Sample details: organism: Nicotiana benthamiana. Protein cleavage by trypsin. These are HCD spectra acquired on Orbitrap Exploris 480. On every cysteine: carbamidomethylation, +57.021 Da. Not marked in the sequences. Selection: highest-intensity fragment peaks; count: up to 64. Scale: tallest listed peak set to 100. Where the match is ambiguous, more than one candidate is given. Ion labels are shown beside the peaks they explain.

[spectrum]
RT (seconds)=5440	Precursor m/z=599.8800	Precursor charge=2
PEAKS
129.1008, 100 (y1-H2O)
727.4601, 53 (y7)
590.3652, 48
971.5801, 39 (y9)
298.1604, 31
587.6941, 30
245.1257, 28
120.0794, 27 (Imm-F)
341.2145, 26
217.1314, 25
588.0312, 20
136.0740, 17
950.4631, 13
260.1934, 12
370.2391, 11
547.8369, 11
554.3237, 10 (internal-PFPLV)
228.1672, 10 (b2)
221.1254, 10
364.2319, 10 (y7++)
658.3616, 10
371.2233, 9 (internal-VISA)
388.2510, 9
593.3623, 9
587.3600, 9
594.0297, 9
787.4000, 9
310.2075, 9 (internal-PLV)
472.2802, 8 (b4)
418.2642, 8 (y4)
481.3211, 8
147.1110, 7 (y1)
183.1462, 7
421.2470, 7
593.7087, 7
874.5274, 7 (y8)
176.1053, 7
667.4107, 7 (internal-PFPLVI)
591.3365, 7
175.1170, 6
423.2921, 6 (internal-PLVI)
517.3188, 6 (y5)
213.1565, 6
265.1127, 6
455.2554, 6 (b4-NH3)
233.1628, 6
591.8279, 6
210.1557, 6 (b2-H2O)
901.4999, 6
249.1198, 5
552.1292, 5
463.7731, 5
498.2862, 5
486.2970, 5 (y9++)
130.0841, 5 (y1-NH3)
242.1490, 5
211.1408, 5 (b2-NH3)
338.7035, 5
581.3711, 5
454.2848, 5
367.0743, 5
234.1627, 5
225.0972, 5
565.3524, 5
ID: KVPFPLVISAK
Probability correct: 99%
Lower-ranked matches: none found
PTMs: none
Monoisotopic mass: 1197.7485 Da
Precursor mass error: -2.6 ppm
Cleavages seen: 6 of 10
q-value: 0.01
Order not shown by the fragments: K1-V2, P5-L6, I8-A10